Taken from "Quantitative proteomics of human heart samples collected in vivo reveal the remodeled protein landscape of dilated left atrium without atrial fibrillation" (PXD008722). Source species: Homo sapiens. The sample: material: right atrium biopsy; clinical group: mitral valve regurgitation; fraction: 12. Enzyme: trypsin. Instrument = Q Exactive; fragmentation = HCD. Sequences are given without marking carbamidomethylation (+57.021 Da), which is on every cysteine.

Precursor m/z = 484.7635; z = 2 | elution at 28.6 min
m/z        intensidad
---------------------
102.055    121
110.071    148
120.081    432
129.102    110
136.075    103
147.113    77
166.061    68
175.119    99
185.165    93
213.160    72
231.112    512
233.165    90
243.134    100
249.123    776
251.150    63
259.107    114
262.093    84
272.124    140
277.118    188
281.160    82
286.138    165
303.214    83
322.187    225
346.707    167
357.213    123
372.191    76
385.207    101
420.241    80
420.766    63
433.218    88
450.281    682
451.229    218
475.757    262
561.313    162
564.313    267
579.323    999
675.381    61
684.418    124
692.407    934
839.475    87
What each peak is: 147.113 is y1, 303.214 is y2, 450.281 is y3, 579.323 is y4, 692.407 is y5, 346.707 is y5++, 839.475 is y6, 420.241 is y6++, 277.118 is b2, 129.102 is y1-H2O, 561.313 is y4-H2O, 281.160 is y4-H2O++, 675.381 is y5-NH3, 259.107 is b2-H2O, 372.191 is b3-H2O, 102.055 is a1, 249.123 is a2, 475.757 is parent-H2O++, 243.134 is internal LE, 433.218 is internal EFR, 120.081 is Imm-F
Candidate sequences:
* EFLEFRK - 99%
Modified residues: none | Monoisotopic mass: 967.5127 Da | Precursor mass error: -0.3 ppm | Matched intensity: 67% | Cleavages seen: 6 of 6 | Source protein: Protein NipSnap homolog 2 (NIPSNAP2, O75323) | Position in protein: 149-155 | Taxon: Homo sapiens | Precursor neutral mass: 967.512 Da | Order not shown by the fragments: none